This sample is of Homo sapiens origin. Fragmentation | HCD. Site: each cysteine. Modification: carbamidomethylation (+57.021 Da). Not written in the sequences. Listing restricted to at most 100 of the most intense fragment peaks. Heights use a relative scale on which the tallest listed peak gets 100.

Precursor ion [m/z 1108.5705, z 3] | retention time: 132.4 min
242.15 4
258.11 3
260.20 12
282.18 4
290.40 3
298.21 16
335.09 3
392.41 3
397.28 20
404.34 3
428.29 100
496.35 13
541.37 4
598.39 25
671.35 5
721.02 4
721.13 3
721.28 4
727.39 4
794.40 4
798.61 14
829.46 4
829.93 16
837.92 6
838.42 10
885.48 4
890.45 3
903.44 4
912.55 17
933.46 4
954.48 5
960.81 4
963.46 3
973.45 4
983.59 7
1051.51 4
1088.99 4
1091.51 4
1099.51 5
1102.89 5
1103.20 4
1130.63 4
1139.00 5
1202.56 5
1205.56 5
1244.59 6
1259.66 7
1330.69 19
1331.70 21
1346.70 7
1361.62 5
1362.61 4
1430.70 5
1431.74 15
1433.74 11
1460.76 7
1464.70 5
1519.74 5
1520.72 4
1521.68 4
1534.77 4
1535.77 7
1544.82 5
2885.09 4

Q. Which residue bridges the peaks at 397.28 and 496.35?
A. Observed 99.07, residue mass 99.07, matched to valine (V).

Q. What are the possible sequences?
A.
* AILVVFANKQDMEQAMTSSEM(+15.99)ANSLGLPALK (confidence 0.99)

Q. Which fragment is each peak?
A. internal EQ 258.11; y2 260.20; internal LPA 282.18; b3 298.21; b4 397.28; y4 428.29; b5 496.35; y5 541.37; y6 598.39; b14++ 794.40; b15++ 829.93; y9 912.55; y10 983.59; prec-NH3+++ 1102.89; y11 1130.63; y12 1259.66; y13 1346.70; y14 1433.74; y15 1534.77; y15 13C 1535.77